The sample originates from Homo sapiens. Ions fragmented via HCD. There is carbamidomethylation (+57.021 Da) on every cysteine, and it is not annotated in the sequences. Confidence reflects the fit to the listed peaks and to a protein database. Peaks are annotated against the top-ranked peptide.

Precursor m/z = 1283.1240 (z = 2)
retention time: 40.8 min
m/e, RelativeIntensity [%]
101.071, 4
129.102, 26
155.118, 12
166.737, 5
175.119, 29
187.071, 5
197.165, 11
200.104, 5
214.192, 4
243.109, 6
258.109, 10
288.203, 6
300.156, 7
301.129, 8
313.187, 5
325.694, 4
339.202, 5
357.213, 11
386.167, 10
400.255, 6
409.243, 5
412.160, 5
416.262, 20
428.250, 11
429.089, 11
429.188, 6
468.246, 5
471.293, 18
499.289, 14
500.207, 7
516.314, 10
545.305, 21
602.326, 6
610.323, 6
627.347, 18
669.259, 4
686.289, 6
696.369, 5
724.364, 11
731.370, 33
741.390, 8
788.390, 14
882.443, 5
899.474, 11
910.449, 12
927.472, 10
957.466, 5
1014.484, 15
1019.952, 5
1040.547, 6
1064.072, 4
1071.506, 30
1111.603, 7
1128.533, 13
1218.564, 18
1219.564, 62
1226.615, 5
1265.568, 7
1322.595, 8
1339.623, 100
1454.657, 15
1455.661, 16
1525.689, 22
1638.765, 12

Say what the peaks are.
{"602.326": "y5", "731.370": "y6", "788.390": "y7", "1014.484": "y9", "1071.506": "y10", "1128.533": "y11", "1339.623": "y13", "1454.657": "y14", "1525.689": "y15", "1638.765": "y16", "357.213": "b3", "428.250": "b4", "499.289": "b5", "627.347": "b6", "741.390": "b7", "927.472": "b8", "1040.547": "b9", "1111.603": "b10", "1226.615": "b11", "1322.595": "y13-NH3", "339.202": "b3-H2O", "610.323": "b6-NH3", "724.364": "b7-NH3", "910.449": "b8-NH3", "214.192": "a2", "400.255": "a4", "471.293": "a5", "899.474": "a8", "187.071": "int(DA)", "200.104": "int(AQ)", "243.109": "int(QN)", "258.109": "int(EQ)", "300.156": "int(IDA)", "301.129": "int(NW)", "386.167": "int(DAAQ)", "429.188": "int(QNW)", "101.071": "immonium Q", "1455.661": "y14 isotope"}

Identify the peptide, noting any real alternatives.
KIDAAQNWLADPNGGPEGEEQIRG
Confidence: very high, 99%

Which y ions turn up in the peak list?
y5, y6, y7, y9, y10, y11, y13, y14, y15 and y16.